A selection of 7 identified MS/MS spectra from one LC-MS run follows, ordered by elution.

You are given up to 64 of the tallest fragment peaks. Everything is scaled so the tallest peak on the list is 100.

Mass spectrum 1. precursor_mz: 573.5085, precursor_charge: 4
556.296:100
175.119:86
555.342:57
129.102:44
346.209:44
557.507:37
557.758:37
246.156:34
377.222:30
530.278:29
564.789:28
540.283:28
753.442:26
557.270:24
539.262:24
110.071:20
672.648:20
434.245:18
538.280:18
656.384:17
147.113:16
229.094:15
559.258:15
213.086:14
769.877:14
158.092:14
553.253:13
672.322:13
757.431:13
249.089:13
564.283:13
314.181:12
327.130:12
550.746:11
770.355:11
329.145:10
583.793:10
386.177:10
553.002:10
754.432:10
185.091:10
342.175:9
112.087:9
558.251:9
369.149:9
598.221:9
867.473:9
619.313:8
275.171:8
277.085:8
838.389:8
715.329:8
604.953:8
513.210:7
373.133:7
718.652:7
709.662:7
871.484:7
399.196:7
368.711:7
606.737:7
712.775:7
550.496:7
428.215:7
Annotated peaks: 147.11 is y1 +K | 275.17 is y2 +Q | 656.38 is y5 +PRQ | 753.44 is y6 +P | 377.22 is y6^2 | 867.47 is y7 +N | 434.25 is y7^2 | 540.28 is y9^2 +PD | 583.79 is y10^2 +S | 619.31 is y11^2 +A | 769.88 is y14^2 +GED | 838.39 is y15^2 +H | 559.26 is y15^3 | 604.95 is y16^3 +H | 672.32 is y18^3 +TT | 715.33 is y19^3 +E | 277.09 is b2 +M[+15.9949]E | 606.74 is b11^2 | 712.78 is b13^2 +PD | 129.10 is y1-H2O | 368.71 is y6-NH3^2 | 213.09 is b2-CH4SO | 598.22 is b5-H2O | 249.09 is a2 | 557.51 is prec-CH4SO^4 | 327.13 is internal PDN | 373.13 is internal GEDA | 110.07 is immonium H | 112.09 is immonium R-NH3 | 557.76 is prec-CH4SO^4 13C
Best candidate: M[+15.9949]ETTHHGEDASPDNPPRQQK (prob. 99%)

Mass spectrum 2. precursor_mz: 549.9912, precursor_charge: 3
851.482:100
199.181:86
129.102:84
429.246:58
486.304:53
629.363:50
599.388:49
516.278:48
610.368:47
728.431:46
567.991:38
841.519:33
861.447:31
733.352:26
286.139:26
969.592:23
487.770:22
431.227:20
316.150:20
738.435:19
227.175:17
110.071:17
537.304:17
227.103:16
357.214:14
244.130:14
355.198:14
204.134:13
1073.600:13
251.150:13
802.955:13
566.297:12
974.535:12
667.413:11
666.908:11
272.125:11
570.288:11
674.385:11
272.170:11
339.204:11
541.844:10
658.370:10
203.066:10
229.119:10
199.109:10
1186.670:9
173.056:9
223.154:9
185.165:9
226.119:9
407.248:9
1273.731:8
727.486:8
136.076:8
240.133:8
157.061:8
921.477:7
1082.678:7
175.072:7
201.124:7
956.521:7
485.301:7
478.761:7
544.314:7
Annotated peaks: 272.17 is y2 +PR | 486.30 is y4 +TI | 599.39 is y5 +L | 727.49 is y6 +K | 969.59 is y8 +NQ | 485.30 is y8^2 | 1082.68 is y9 +I | 541.84 is y9^2 | 610.37 is y10^2 +H | 666.91 is y11^2 +I | 203.07 is b2 +SD | 316.15 is b3 +L | 566.30 is b5 +IH | 921.48 is b8 +INQ | 516.28 is b9-H2O^2 | 728.43 is b13-H2O^2 | 175.07 is a2 | 544.31 is prec-NH3^3 | 110.07 is immonium H | 667.41 is y11^2 13C
Best candidate: SDLIHINQKLTIPR (prob. 99%)

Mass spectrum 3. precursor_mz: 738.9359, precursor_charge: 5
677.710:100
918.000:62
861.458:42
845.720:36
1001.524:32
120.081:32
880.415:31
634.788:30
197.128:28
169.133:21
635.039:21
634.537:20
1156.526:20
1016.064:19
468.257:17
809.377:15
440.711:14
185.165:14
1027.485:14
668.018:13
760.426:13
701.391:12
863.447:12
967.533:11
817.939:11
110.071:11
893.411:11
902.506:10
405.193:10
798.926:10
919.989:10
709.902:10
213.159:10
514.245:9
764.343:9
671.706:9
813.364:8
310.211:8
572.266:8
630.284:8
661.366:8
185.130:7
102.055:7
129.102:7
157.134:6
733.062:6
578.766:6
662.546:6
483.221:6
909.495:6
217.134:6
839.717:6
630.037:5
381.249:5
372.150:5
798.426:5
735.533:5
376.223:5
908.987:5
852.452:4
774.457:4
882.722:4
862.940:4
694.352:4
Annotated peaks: 372.15 is y3 +SHE | 572.27 is y5 +SI | 893.41 is y8 +PSH | 483.22 is y14^3 | 764.34 is y21^3 | 813.36 is y22^3 +F | 845.72 is y23^3 +P | 468.26 is b4 | 694.35 is b6 +PE | 809.38 is b7 +D | 405.19 is b7^2 | 880.42 is b8 +A | 440.71 is b8^2 | 1027.49 is b9 +F | 514.25 is b9^2 | 1156.53 is b10 +E | 578.77 is b10^2 | 735.53 is prec-NH3^5 | 102.06 is immonium E | 110.07 is immonium H | 120.08 is immonium F
Best candidate: RPVDPEDAFEPFGWEKNNDSHSAATPSHSISHE (prob. 90%)

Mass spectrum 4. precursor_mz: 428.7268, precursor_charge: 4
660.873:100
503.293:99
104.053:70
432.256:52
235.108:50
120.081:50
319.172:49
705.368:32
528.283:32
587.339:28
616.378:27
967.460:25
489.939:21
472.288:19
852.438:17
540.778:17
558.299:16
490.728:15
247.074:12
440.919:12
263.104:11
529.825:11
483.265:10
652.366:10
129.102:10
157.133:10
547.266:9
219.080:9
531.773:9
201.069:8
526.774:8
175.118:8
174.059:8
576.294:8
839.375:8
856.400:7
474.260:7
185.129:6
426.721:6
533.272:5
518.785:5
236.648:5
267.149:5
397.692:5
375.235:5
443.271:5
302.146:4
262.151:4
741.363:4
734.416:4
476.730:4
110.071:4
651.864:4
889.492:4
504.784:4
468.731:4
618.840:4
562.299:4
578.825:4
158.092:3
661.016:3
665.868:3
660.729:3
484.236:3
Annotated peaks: 175.12 is y1 +R | 262.15 is y2 +S | 375.24 is y3 +L | 472.29 is y4 +P | 236.65 is y4^2 | 397.69 is b6^2 | 490.73 is b7^2 +W | 547.27 is b8^2 +L | 158.09 is y1-NH3 | 110.07 is immonium H | 120.08 is immonium F
Best candidate: HSFRHEWLFPLSR (prob. 90%)
Likely interfering peptide: MDFFDRTGKIAIGSR (4+), giving 247.07 is b2 | 319.17 is y3 | 432.26 is y4 | 503.29 is y5 | 616.38 is y6

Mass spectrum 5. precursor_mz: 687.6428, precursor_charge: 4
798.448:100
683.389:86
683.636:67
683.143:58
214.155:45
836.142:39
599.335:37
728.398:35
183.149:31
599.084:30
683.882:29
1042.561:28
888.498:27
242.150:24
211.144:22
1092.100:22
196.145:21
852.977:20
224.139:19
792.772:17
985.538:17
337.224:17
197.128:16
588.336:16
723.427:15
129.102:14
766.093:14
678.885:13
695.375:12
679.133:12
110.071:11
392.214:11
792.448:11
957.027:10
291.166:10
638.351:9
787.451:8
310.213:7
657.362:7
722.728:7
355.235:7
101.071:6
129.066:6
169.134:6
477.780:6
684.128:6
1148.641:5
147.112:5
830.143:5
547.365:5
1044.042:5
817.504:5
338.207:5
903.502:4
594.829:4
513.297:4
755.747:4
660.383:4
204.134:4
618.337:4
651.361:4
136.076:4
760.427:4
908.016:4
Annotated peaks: 147.11 is y1 +K | 204.13 is y2 +G | 291.17 is y3 +S | 392.21 is y4 +T | 588.34 is y6 +PV | 723.43 is y13^2 | 787.45 is y14^2 +Q | 852.98 is y15^2 +M | 888.50 is y16^2 +A | 957.03 is y17^2 +H | 638.35 is y17^3 | 985.54 is y18^2 +G | 657.36 is y18^3 | 1042.56 is y19^2 +N | 695.38 is y19^3 | 1092.10 is y20^2 +V | 728.40 is y20^3 | 1148.64 is y21^2 +I | 766.09 is y21^3 | 798.45 is y22^3 +P | 599.08 is y22^4 | 836.14 is y23^3 +L | 242.15 is b2 +QI | 355.24 is b3 +L | 129.10 is y1-H2O | 224.14 is b2-H2O | 337.22 is b3-H2O | 338.21 is b3-NH3 | 547.37 is b5-H2O | 477.78 is b9-H2O^2 | 513.30 is b10-H2O^2 | 101.07 is a1 | 214.16 is a2 | 683.14 is prec-H2O^4 | 683.39 is prec-NH3^4 | 169.13 is internal PV-CO | 183.15 is internal LP-CO | 197.13 is internal PV | 211.14 is internal LP | 310.21 is internal PIV | 618.34 is internal PIVNGH | 110.07 is immonium H | 136.08 is immonium Y | 599.34 is y22^4 13C | 683.64 is prec-NH3^4 13C | 683.88 is prec-NH3^4 13C2 | 684.13 is prec-NH3^4 13C3
Best candidate: QILPIVNGHAMQPLRLYSKPVTSGK (prob. 99%)

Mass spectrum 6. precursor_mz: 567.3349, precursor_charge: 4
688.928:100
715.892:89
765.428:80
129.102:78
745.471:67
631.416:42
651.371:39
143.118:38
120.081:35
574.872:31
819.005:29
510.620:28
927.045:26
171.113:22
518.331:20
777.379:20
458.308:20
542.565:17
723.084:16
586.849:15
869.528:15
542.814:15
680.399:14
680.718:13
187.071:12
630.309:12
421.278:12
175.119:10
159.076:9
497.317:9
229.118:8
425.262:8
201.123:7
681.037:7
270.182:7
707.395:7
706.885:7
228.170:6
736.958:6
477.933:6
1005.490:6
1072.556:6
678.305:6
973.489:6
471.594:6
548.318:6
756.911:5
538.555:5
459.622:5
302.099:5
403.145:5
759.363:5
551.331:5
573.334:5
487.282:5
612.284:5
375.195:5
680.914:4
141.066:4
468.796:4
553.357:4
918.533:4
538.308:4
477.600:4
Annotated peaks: 175.12 is y1 +R | 425.26 is y3 +HL | 553.36 is y4 +K | 468.80 is y7^2 +RQV | 518.33 is y8^2 +V | 574.87 is y9^2 +I | 631.42 is y10^2 +L | 421.28 is y10^3 | 688.93 is y11^2 +D | 459.62 is y11^3 | 745.47 is y12^2 +L | 497.32 is y12^3 | 819.01 is y13^2 +F | 869.53 is y14^2 +T | 927.05 is y15^2 +D | 723.08 is y18^3 +KGE | 542.57 is y18^4 | 228.17 is b2 +VK | 630.31 is b6 | 777.38 is b7 +F | 1005.49 is b9 +LD | 736.96 is y12-NH3^2 | 918.53 is y15-NH3^2 | 759.36 is b7-H2O | 159.08 is internal GE-CO | 187.07 is internal GE | 201.12 is internal LD-CO | 229.12 is internal LD | 302.10 is internal GED | 403.15 is internal GEDT | 120.08 is immonium F | 542.81 is y18^4 13C
Best candidate: VKGEDTFLDLIVRQVKHLR (prob. 99%)

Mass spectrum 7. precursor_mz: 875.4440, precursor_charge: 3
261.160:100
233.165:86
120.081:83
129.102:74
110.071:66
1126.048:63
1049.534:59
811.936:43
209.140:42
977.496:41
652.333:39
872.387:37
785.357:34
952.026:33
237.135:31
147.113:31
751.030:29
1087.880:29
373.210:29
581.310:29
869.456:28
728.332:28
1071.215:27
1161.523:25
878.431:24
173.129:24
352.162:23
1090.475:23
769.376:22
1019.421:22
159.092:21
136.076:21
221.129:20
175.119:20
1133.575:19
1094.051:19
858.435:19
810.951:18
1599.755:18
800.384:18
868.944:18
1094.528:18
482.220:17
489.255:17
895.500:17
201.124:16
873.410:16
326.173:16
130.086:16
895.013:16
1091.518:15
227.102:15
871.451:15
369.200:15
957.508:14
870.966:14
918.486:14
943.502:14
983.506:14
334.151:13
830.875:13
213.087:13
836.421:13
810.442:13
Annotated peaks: 175.12 is y1 +R | 369.20 is y3 +GH | 728.33 is y6 +PMM | 785.36 is y7 +G | 872.39 is y8 +S | 1019.42 is y9 +M[+15.9949] | 1090.48 is y10 +A | 1599.76 is y15 | 800.38 is y15^2 | 1126.05 is y22^2 | 751.03 is y22^3 | 261.16 is b2 +LF | 233.17 is a2 | 326.17 is internal PEV | 110.07 is immonium H | 120.08 is immonium F
Best candidate: LFIPGPTEVAPEVLAAM[+15.9949]SGPMMGHR (prob. 90%)

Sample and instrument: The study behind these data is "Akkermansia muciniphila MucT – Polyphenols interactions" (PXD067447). The sample was obtained from Akkermansia muciniphila ATCC BAA-835. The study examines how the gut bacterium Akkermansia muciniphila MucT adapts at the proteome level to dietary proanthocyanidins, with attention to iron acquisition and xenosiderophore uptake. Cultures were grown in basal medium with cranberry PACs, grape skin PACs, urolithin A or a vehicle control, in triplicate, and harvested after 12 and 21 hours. Sample details: strain: MucT (ATCC BAA-835); material: cells; medium: basal medium; treatment: vehicle control; time: 12 h. The sample was digested using trypsin. Spectra were acquired by HCD fragmentation; the instrument was Orbitrap Exploris 480.